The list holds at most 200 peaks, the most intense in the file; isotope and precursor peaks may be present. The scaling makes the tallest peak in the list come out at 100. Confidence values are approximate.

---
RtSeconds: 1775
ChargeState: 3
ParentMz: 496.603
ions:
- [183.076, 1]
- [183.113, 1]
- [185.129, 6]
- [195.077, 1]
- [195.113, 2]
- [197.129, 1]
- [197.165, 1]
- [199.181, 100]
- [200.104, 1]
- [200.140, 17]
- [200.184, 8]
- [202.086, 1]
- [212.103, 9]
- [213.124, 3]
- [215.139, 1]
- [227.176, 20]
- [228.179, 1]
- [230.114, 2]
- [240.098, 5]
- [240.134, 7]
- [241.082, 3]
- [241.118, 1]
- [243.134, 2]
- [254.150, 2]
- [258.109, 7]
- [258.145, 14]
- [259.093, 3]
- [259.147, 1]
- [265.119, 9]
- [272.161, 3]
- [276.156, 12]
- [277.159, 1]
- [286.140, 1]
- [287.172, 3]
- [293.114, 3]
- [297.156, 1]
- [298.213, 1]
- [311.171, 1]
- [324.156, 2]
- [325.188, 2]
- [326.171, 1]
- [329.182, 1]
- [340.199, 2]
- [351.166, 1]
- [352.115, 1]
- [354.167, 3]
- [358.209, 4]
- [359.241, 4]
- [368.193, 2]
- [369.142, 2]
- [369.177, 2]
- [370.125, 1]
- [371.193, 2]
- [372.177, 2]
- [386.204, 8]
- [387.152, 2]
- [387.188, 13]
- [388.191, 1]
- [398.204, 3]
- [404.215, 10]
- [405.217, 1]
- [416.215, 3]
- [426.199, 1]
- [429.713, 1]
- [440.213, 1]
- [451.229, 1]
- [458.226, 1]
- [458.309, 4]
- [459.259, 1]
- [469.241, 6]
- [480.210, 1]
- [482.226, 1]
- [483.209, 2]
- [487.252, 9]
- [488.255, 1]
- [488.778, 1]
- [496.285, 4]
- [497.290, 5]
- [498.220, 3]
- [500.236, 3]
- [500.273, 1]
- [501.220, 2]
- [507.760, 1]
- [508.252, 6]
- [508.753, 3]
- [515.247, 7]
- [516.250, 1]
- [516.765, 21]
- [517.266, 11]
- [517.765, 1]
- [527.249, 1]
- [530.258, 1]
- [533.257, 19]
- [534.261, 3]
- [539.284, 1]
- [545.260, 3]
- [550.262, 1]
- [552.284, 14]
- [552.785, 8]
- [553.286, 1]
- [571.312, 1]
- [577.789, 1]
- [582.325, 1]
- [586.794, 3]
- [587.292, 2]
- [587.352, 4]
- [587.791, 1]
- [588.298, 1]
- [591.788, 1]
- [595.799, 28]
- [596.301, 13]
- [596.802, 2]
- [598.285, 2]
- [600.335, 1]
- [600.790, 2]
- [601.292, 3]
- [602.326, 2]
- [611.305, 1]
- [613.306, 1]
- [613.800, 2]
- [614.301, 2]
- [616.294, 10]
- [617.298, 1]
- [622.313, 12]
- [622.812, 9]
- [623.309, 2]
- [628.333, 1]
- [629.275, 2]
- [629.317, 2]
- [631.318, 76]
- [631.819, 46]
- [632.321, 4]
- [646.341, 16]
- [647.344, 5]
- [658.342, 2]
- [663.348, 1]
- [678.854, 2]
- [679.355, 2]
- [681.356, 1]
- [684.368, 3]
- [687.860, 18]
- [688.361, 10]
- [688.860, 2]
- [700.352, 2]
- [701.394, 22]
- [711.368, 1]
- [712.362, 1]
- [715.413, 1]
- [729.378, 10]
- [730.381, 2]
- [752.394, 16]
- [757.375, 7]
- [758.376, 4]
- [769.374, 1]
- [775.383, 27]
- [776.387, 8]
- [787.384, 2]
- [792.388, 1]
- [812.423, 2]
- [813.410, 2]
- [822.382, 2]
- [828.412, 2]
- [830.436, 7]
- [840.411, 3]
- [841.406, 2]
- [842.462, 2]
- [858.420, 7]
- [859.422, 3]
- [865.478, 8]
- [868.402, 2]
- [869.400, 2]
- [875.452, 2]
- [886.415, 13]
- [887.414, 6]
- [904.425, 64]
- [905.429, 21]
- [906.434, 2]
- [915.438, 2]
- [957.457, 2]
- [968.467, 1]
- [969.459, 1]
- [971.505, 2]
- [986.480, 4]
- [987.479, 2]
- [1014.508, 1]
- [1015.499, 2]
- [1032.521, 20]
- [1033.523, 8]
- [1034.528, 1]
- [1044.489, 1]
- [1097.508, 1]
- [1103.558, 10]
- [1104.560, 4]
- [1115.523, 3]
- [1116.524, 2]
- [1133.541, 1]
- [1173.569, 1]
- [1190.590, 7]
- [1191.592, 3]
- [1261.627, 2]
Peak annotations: a2 199.181 | y11^2 631.318 | y7 904.425 | y11^2 M+1 631.819 | y10^2 595.799 | y6 775.383 | y8^2 516.765 | y7 M+1 905.429 | b2 227.176 | y8 1032.521 | y4 533.257 | y12^2 687.860 | int. AK 200.140 | y5 646.341 | y9^2 552.284 | y2-H2O 258.145 | y10^2 M+1 596.301 | y3-NH3 387.188 | y7-H2O 886.415 | y11-H2O^2 622.313 | y2 276.156 | y8^2 M+1 517.266 | y12^2 M+1 688.361 | y3 404.215 | y9 1103.558 | y11-H2O^2 M+1 622.812 | int. ASA-H2O 212.103 | y6 M+1 776.387 | y8 M+1 1033.523 | y3-H2O 386.204 | a2 M+1 200.184 | y9^2 M+1 552.785 | y10 1190.590 | y4-H2O 515.247 | int. EQ 258.109 | y6-H2O 757.375 | y8-NH3^2 508.252 | int. IA 185.129 | y7-H2O M+1 887.414 | int. EQ-H2O 240.098 | y5 M+1 647.344 | y9 M+1 1104.560 | y11^2 M+2 632.321 | y6-H2O M+1 758.376 | int. ASAK 358.209 | int. SAKE 416.215 | int. EE 259.093 | y10 M+1 1191.592 | int. SAK 287.172 | int. IAS 272.161 | y4 M+1 534.261 | int. EIEQ 500.236 | int. EEI-H2O 354.167 | y10-H2O^2 586.794 | int. EE-H2O 241.082 | y8-NH3^2 M+1 508.753 | int. EEI 372.177 | y12-H2O^2 M+1 679.355 | int. IAS-H2O 254.150 | int. IEQ 371.193 | int. EEIE 501.220 | y10-H2O^2 M+1 587.292 | y5-NH3 629.317 | y7 M+2 906.434 | b8 842.462 | int. EI 243.134 | int. EQE 387.152 | y12-H2O^2 678.854 | y11 1261.627 | y11-H2O^2 M+2 623.309 | int. EQE-H2O 369.142 | y12^2 M+2 688.860 | y8-NH3 1015.499 | y10^2 M+2 596.802 | int. ASA 230.114 | b2 M+1 228.179 | int. KEEI 500.273 | y8-H2O^2 507.760 | y2-H2O M+1 259.147 | int. AKE-H2O 311.171 | y10-H2O^2 M+3 588.298 | int. AKE 329.182 | y3 M+1 405.217 | y9^2 M+2 553.286 | b3 298.213 | int. EI-CO 215.139 | y3-NH3 M+1 388.191 | y2 M+1 277.159 | y8^2 M+2 517.765 | y10-NH3 1173.569 | y5-H2O 628.333 | y8-H2O 1014.508 | y10-H2O^2 M+2 587.791 | int. AKEE 458.226 | y4-H2O M+1 516.250 | y8 M+2 1034.528
First choice: IIASAKEEIEQEK
Confidence: near certain
Monoisotopic mass: 1486.7879 Da | Bonds covered: 11 of 12 | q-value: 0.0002 | Organism: Chlorobaculum tepidum | Neutral mass: 1486.787 Da | Residues whose order the peaks leave open: E12-K13

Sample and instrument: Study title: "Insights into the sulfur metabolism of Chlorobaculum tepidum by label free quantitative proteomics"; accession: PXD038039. Sample source (organism): Chlorobaculum tepidum TLS. Lysis in S-TRAP buffer, TCEP/IAA, S-TRAP digestion, C18 desalting; nanoLC (C18, 45 min gradient for globules, 180 min for cells) on Orbitrap Fusion Lumos, DDA, HCD. The sample: material: extracellular sulfur globules; time: 40 hours post incubation. enzyme=trypsin. Peptide fragmentation: HCD.